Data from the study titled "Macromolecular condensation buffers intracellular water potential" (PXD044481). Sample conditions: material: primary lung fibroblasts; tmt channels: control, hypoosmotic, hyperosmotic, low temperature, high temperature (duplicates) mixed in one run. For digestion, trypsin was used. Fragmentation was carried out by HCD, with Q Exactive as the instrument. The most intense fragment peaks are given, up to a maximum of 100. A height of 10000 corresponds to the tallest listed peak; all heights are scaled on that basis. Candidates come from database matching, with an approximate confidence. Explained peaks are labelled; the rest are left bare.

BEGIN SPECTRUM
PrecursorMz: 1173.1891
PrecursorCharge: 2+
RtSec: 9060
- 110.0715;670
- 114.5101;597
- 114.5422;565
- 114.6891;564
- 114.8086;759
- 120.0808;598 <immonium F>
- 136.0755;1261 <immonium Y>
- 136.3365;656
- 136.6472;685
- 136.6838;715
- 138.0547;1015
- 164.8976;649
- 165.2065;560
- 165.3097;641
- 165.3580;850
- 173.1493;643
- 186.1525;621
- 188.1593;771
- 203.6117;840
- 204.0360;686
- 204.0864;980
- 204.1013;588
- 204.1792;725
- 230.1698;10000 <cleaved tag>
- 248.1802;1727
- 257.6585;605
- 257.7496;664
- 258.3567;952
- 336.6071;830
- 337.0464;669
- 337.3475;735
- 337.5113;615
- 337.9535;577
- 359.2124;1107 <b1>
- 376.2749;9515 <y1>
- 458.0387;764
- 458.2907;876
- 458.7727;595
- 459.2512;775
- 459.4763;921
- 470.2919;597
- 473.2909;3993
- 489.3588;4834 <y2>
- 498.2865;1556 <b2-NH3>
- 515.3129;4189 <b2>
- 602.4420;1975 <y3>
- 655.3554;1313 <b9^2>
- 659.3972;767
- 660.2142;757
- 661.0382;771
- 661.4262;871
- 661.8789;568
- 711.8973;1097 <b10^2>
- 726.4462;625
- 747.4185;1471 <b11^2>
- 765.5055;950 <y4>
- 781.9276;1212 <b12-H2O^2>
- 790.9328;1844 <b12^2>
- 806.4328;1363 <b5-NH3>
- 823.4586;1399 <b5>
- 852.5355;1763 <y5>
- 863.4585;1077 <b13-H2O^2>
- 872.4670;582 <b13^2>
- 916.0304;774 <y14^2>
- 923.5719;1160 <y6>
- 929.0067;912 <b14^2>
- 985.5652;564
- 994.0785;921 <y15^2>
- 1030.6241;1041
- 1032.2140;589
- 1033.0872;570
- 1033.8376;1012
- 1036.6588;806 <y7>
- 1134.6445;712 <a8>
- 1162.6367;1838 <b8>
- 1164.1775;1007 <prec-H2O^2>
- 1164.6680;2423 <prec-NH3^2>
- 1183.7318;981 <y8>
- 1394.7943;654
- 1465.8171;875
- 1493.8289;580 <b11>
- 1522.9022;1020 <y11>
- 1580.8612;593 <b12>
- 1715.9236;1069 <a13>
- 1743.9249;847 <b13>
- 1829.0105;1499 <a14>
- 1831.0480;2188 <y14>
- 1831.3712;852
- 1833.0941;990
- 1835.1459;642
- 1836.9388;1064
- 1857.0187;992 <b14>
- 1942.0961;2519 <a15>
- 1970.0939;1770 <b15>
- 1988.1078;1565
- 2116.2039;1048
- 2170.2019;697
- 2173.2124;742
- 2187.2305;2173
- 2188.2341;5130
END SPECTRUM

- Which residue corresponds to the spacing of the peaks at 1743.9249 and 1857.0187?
  Measured gap 113.0938 versus residue mass 113.0841: a match to leucine or isoleucine (L/I).

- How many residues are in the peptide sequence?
  16 residues long.

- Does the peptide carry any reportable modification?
  Yes; a TMT 6/10/11-plex tag on the N-terminus and a TMT 6/10/11-plex tag on K16.

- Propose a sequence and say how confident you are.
  [+229.1629]-ERPPNPIEFLASYLLK[+229.1629] (prob. 99%)

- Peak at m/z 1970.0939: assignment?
  m/z 1970.0939: b15, the first 15 residues (ERPPNPIEFLASYLL), charge 1+.

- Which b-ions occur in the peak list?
  b1, b2, b5, b8, b9, b10, b11, b12, b13, b14 and b15.

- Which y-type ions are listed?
  y1, y2, y3, y4, y5, y6, y7, y8, y11, y14 and y15.

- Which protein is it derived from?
  Protein dpy-30 homolog (Dpy30, Q99LT0), residues 75 to 90.